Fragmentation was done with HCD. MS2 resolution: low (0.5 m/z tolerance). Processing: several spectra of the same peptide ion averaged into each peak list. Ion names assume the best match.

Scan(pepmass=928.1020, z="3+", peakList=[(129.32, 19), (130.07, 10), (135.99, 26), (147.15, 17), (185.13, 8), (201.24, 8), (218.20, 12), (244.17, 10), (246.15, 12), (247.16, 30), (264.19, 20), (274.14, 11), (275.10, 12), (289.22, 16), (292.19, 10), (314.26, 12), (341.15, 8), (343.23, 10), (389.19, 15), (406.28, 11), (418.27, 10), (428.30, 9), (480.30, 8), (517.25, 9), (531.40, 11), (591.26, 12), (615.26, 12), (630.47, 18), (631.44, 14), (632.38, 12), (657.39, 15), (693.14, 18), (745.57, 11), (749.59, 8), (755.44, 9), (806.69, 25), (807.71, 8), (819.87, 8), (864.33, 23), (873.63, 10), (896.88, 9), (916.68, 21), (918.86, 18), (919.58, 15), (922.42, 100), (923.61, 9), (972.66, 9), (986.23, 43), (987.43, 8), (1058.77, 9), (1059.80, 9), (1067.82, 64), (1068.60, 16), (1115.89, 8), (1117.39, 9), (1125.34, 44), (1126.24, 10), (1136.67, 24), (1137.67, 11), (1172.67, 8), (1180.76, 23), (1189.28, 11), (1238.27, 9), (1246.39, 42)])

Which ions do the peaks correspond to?
147.15 y1+; 218.20 y2+; 289.22 y3+; 418.27 y4+; 531.40 y5+; 630.47 y6+; 745.57 y7+; 873.63 y8+; 972.66 y9+; 615.26 y11++; 693.14 y12++; 749.59 y13++; 806.69 y14++; 864.33 y15++; 986.23 y17++; 1067.82 y18++; 1125.34 y19++; 1189.28 y20++; 1246.39 y21++; 292.19 b2+; 406.28 b3+; 130.07 y1-NH3+; 1115.89 y19-H2O++; 274.14 b2-H2O+; 275.10 b2-NH3+; 389.19 b3-NH3+; 517.25 b4-NH3+; 264.19 a2+; 922.42 precursor-H2O+++; 135.99 immonium Y

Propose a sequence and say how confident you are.
- QYNQDYDEDNIRQQVQDVLEAAK (confidence 0.99)

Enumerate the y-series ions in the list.
y1, y2, y3, y4, y5, y6, y7, y8, y9, y11, y12, y13, y14, y15, y17, y18, y19, y20 and y21.

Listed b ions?
b2 and b3.